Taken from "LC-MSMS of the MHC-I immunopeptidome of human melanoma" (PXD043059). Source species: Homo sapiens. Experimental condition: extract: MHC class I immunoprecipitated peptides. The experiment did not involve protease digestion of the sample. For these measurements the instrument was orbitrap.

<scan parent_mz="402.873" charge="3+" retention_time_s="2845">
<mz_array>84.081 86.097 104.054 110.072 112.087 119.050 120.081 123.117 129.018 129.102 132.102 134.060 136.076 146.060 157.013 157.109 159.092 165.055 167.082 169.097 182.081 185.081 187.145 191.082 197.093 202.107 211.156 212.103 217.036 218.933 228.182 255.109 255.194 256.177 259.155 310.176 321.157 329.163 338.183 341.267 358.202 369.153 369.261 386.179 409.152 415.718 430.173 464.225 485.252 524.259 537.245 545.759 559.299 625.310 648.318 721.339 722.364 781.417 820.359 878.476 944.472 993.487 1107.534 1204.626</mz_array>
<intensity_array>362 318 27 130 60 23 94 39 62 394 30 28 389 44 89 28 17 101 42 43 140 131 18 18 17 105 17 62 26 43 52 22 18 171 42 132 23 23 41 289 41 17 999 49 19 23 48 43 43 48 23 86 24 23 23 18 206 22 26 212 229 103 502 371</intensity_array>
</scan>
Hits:
  VNDRPTWRY, confident
Molecular formula: C54H79N17O15; Calculated mass: 1205.5942 Da; Share of listed intensity explained: 25%; Bonds covered: 7 of 8; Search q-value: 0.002; Species: Homo sapiens; Observed mass: 1205.597 Da; Stretches of unproven order: D3-R4
Interpreted peaks: imm. R-NH3 112.087, imm. Y 136.076, imm. W 159.092, y1 182.081, b2-NH3 197.093, y2-NH3 321.157, y2 338.183, int NDR 386.179, b4 485.252, y3 524.259, y8-NH3(2+) 545.759, y4 625.310, y5 722.364, y7 993.487, y8 1107.534